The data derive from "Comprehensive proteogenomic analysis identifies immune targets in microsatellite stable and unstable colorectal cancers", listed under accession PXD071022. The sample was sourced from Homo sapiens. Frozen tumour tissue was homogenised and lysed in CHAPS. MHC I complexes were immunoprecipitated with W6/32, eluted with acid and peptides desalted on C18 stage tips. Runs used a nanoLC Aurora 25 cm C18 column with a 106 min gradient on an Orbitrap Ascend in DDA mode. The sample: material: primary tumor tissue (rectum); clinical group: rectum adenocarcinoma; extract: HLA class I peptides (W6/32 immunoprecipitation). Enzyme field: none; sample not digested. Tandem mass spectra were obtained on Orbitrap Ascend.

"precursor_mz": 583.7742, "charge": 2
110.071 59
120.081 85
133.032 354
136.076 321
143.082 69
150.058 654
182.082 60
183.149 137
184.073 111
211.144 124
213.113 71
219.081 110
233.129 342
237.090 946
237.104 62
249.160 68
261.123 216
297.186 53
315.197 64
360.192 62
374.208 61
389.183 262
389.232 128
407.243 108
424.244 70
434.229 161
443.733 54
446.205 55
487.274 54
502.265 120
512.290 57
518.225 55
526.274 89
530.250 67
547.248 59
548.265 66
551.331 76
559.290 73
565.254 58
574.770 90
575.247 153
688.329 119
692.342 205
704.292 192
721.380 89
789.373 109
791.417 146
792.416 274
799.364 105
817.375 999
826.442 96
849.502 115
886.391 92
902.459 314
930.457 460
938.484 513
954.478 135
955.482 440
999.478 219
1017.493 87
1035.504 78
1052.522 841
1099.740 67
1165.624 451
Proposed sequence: LPYQGEELSM
Certainty: firm
Mods: none; Formula: C51H79N11O18S; Error: +1.1 ppm; Explained intensity: 47%; Species: Homo sapiens
Interpreted peaks: {"136.076": "immonium Y", "150.058": "y1", "183.149": "a2", "211.144": "b2", "219.081": "y2-18", "237.090": "y2", "374.208": "b3", "389.183": "int(PYQ)", "446.205": "int(PYQG)", "502.265": "b4", "559.290": "b5", "574.770": "p-18^2", "575.247": "int(PYQGE)", "688.329": "b6", "704.292": "int(PYQGEE)", "799.364": "b7-18", "817.375": "b7", "902.459": "a8", "930.457": "b8", "999.478": "b9-18", "1017.493": "b9"}